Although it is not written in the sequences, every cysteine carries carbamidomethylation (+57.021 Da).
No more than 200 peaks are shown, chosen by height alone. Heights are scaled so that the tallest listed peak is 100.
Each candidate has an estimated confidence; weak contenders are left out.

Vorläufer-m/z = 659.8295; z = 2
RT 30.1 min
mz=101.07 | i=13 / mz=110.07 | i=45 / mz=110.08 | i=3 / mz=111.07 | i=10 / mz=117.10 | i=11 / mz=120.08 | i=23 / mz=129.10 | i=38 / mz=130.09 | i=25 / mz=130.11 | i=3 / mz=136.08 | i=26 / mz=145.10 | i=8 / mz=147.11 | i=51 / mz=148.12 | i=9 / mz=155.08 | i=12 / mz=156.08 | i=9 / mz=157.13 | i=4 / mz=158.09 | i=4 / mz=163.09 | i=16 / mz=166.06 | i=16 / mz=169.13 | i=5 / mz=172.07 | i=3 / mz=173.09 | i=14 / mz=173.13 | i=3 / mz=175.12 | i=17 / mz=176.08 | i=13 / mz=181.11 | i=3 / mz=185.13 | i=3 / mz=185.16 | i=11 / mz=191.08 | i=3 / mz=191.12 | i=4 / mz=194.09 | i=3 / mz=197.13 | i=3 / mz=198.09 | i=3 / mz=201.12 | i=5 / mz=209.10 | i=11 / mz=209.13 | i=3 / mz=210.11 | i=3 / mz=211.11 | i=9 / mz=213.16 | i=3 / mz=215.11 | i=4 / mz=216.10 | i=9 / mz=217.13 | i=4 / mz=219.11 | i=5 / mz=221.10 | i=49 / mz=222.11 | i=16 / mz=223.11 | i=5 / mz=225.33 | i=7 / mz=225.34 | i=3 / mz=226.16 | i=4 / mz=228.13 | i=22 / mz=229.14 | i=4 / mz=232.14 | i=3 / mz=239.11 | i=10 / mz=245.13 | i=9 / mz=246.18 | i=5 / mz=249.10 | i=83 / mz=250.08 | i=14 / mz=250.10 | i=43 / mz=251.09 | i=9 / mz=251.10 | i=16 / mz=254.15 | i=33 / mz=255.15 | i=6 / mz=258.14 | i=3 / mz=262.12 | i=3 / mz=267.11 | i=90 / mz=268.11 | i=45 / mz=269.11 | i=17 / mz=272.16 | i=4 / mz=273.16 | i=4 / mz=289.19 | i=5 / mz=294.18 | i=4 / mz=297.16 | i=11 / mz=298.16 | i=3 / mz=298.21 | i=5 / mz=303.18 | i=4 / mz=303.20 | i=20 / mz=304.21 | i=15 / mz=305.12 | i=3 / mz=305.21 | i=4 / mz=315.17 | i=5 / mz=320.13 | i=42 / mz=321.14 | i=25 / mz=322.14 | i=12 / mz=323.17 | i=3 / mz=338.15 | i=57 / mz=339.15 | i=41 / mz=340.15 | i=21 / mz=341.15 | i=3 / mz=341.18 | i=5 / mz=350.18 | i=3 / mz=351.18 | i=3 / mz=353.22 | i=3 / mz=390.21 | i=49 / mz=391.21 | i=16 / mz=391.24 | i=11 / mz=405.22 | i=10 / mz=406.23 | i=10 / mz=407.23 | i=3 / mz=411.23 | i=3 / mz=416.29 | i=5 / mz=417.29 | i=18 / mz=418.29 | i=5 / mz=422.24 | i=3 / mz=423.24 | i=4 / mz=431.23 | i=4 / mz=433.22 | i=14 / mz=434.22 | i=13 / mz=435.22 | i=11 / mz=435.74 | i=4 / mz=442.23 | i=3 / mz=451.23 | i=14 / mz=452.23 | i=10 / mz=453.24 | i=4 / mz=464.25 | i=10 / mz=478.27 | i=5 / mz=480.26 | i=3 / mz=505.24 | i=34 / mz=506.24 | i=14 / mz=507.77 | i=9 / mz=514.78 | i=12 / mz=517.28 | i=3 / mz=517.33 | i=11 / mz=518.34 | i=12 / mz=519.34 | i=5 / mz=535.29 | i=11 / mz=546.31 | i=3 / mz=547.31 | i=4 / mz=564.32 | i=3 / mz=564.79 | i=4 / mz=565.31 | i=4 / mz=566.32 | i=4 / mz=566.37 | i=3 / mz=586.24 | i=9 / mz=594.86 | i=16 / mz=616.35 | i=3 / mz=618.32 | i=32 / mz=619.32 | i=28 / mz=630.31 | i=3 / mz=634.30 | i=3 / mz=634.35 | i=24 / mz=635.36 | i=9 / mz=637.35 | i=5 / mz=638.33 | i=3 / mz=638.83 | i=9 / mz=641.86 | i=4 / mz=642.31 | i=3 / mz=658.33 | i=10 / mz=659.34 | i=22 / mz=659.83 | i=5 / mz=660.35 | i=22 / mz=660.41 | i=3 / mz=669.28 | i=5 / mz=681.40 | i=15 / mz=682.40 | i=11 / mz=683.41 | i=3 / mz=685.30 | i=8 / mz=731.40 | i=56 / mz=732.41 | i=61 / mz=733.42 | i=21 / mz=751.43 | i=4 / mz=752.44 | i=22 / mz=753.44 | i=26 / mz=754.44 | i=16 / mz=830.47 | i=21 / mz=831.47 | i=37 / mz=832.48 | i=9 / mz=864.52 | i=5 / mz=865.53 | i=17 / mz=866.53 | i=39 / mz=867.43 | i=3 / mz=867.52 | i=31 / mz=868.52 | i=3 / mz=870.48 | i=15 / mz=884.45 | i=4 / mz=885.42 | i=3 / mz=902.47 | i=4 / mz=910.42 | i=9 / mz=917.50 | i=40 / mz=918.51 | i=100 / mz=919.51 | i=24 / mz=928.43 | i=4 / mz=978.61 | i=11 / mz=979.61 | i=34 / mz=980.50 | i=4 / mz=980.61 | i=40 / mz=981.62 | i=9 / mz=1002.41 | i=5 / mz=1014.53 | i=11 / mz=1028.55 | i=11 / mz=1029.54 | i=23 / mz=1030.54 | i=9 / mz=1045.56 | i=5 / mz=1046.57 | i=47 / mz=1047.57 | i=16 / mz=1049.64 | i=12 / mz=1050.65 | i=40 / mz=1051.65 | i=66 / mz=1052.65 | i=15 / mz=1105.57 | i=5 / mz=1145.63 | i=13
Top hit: (carb)-FNGSHVVGSPFK 40%; alternatively other 60%
Labelled peaks:
  147.11 y1+
  294.18 y2+
  391.24 y3+
  478.27 y4+
  535.29 y5+
  634.35 y6+
  870.48 y8+
  435.74 y8++
  1014.53 y10+
  507.77 y10++
  564.79 y11++
  191.08 b1+
  305.12 b2+
  586.24 b5+
  685.30 b6+
  928.43 b9+
  129.10 y1-H2O+
  130.09 y1-NH3+
  517.28 y5-H2O+
  616.35 y6-H2O+
  910.42 b9-H2O+
  163.09 a1+
  659.83 prec++
  110.07 immonium H
  120.08 immonium F
  111.07 immonium H isotope
  130.11 y1-H2O+ isotope
  148.12 y1+ isotope
  635.36 y6+ isotope

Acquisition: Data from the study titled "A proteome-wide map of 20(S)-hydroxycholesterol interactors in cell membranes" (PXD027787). Species sampled: Mus musculus. Cleavage enzyme: trypsin. MS2 fragmentation method: HCD.